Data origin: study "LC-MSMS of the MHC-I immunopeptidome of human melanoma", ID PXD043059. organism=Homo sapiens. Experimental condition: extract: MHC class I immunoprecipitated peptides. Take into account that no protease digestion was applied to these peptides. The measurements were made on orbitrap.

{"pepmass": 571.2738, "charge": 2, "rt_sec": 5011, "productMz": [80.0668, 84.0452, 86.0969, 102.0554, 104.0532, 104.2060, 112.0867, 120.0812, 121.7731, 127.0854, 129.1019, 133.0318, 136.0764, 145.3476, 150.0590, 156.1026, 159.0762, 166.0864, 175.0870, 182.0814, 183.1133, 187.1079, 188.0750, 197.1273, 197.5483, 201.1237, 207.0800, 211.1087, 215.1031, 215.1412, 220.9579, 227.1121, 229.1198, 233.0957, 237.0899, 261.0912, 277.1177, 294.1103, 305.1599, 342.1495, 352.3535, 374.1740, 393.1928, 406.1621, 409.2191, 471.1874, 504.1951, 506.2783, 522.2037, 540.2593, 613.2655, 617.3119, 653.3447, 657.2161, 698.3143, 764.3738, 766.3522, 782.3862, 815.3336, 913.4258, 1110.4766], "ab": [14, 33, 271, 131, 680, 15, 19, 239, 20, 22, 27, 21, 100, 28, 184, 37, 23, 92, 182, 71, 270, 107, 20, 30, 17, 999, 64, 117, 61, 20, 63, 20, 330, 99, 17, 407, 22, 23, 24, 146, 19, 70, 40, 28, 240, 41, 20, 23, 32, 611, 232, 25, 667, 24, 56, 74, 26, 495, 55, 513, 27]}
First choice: EVMEIMSRF
Chance of being right: 0.99
Elemental formula: C49H80N12O15S2
Monoisotopic mass: 1140.5308 Da
Error: +2.0 ppm
Matched intensity: 75%
Backbone bonds with an ion: 6 of 8
Precursor neutral mass: 1140.533 Da
Stretches of unproven order: E1-V2, S7-R8
Fragment matches:
84.05 E-H2O immonium
86.10 L/I immonium
102.06 a1
104.05 M immonium
112.09 R-NH3 immonium
120.08 F immonium
166.09 y1
201.12 a2
211.11 b2-H2O
229.12 b2
233.10 int(ME-CO)
261.09 int(ME)
305.16 y2-NH3
342.15 b3-H2O
374.17 int(MEI)
409.22 y3
471.19 b4-H2O
540.26 y4
653.34 y5
764.37 y6-H2O
782.39 y6
913.43 y7